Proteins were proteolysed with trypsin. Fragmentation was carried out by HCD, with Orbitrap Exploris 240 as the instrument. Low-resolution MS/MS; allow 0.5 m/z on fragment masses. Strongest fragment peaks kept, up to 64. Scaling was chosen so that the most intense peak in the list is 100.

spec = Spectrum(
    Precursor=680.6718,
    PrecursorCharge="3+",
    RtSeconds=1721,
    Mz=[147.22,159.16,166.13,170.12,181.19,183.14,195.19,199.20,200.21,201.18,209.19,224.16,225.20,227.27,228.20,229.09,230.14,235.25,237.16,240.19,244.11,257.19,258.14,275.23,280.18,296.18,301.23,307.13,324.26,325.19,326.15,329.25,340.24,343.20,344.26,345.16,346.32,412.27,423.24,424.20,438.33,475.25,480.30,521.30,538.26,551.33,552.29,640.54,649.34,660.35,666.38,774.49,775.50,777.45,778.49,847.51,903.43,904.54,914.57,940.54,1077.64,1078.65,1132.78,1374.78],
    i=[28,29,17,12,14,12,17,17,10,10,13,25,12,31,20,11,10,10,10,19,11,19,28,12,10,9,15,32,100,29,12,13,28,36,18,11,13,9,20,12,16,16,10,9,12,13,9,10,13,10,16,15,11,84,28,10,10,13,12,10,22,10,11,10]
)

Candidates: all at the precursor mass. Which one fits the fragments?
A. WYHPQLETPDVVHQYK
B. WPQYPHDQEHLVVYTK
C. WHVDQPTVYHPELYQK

C, which is WHVDQPTVYHPELYQK. b and y ions matched: 4 for A, 2 for B and 13 for C.

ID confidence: 99%
Fragment annotation:
mz,ion
324.26,b(2)
777.45,y(6)
159.16,Imm-W
147.22,y(1)
778.49,y(6) isotope
1077.64,y(8)
423.24,b(3)
666.38,b(5)
438.33,y(3)
649.34,b(5)-NH3
551.33,y(4)
538.26,b(4)
914.57,y(7)
275.23,y(2)
1374.78,y(11)
1078.65,y(8) isotope
296.18,a(2)